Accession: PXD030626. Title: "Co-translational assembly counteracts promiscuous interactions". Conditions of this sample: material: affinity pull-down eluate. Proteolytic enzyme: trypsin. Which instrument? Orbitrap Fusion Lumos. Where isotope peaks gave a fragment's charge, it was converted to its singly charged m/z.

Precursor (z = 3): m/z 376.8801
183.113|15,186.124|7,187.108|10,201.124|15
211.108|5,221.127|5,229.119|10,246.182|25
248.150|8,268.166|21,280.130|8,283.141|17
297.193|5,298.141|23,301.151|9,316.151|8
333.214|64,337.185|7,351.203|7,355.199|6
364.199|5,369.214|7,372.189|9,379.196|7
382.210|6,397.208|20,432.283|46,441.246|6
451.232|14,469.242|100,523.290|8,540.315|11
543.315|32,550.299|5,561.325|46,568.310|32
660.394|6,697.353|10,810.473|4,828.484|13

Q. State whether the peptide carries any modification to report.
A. No, nothing to report.

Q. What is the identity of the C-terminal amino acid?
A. Lysine (K)

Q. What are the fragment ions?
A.
246.182	y2 +VK
333.214	y3 +S
432.283	y4 +V
561.325	y5 +E
660.394	y6 +V
828.484	y8 +PA
301.151	b3 +DGK
469.242	b5 +PA
568.310	b6 +V
697.353	b7 +E
543.315	y5-H2O
810.473	y8-H2O
283.141	b3-H2O
451.232	b5-H2O
550.299	b6-H2O
441.246	a5
540.315	a6
186.124	GK internal
187.108	VS internal
201.124	VE-CO internal
211.108	VE-H2O internal
229.119	VE internal
268.166	PAV internal
297.193	KPA internal
298.141	EVS-H2O internal
316.151	EVS internal
397.208	PAVE internal

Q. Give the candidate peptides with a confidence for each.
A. {"DGKPAVEVSVK": 0.99}

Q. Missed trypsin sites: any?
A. None were missed.

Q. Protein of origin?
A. Endoplasmic reticulum chaperone BiP (KAR2, P16474), residues 144 to 154.

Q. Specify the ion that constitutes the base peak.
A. m/z: 469.242 | Ion: b5 | Description: the first 5 residues (DGKPA), charge 1+